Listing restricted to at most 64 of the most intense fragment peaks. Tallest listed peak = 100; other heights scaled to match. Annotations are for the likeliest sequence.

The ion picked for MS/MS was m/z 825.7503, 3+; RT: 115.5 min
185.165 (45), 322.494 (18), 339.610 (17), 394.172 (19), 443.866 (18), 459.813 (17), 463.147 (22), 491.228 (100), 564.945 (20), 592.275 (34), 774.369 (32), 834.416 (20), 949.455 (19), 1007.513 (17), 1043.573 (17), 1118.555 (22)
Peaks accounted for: 185.165 -> a2, 394.172 -> y3, 463.147 -> internal SDEM, 491.228 -> y4, 592.275 -> y5, 774.369 -> b7, 1118.555 -> y9
Peptide call: LVSDEMVVELIEK(ac)NLETPSC(cam)K (highly likely)
Mass error: +0.3 ppm | Share of listed intensity explained: 63% | Observed mass: 2474.229 Da | Order not fixed by the main ion series: L1-V7, V8-E12, K13-E16, S19-K21

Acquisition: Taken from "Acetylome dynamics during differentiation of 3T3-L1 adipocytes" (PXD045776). Species: Mus musculus. The proteins had been digested by trypsin. The peptides were measured on Q Exactive HF.